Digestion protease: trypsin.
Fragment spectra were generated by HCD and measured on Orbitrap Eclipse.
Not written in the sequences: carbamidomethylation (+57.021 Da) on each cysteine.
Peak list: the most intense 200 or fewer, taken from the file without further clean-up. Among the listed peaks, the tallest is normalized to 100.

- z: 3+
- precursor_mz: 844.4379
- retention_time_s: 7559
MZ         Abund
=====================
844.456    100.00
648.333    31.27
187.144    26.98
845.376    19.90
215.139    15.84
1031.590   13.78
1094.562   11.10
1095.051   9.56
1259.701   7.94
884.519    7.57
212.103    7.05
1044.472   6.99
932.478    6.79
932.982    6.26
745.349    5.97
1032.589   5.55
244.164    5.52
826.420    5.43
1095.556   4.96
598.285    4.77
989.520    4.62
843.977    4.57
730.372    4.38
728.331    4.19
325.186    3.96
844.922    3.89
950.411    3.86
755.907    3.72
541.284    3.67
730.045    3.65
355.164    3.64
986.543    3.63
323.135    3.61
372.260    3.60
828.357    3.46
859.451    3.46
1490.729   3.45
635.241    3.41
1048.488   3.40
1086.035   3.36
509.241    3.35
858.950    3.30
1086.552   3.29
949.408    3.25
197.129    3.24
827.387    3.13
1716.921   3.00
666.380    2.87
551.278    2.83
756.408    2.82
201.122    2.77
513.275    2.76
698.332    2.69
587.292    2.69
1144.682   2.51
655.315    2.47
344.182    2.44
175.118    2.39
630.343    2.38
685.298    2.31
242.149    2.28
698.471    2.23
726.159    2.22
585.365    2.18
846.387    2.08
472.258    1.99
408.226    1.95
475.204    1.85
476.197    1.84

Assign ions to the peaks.
244.164 y2 | 372.260 y3 | 585.365 y5 | 884.519 y8 | 1031.590 y9 | 1144.682 y10 | 1259.701 y11 | 630.343 y11++ | 858.950 y15++ | 932.478 y16++ | 1094.562 y19++ | 730.045 y19+++ | 215.139 b2 | 344.182 b3 | 1086.035 y19-NH3++ | 197.129 b2-H2O | 187.144 a2 | 212.103 int. PN | 325.186 int. PNL | 472.258 int. PNLF | 730.372 y19+++ 13C | 859.451 y15++ 13C | 932.982 y16++ 13C | 1032.589 y9 13C

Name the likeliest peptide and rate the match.
TLEPNLFDDNIDIFADLNVKPK - very strong, 99%